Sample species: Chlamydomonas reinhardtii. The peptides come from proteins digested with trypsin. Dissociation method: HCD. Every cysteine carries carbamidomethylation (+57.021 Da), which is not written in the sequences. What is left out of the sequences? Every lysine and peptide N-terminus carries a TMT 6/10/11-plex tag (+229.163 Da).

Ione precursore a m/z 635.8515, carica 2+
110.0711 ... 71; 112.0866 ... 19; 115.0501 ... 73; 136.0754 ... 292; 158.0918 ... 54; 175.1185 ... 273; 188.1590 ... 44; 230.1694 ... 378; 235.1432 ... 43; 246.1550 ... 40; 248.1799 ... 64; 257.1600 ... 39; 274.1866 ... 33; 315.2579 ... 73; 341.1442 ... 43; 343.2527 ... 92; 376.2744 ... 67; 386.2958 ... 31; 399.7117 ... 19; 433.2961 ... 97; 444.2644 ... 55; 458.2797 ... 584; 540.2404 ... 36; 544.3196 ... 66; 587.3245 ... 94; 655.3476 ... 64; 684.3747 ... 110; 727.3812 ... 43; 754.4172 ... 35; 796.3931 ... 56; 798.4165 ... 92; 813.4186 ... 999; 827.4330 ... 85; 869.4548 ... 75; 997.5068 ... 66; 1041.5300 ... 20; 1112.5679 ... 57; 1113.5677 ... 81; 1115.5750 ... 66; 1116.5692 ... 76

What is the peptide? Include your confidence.
  LDPENAQVR [99%]

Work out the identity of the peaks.
112.09 R-NH3 immonium
158.09 y1-NH3
175.12 y1
230.17 cleaved tag
257.16 y2-NH3
274.19 y2
315.26 a1
341.14 int. PEN
343.25 b1
458.28 b2
540.24 int. PENAQ
587.32 y5
684.37 b4
796.39 y7-NH3
798.42 b5
813.42 y7
869.45 b6
997.51 b7

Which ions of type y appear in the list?
y1, y2, y5 and y7.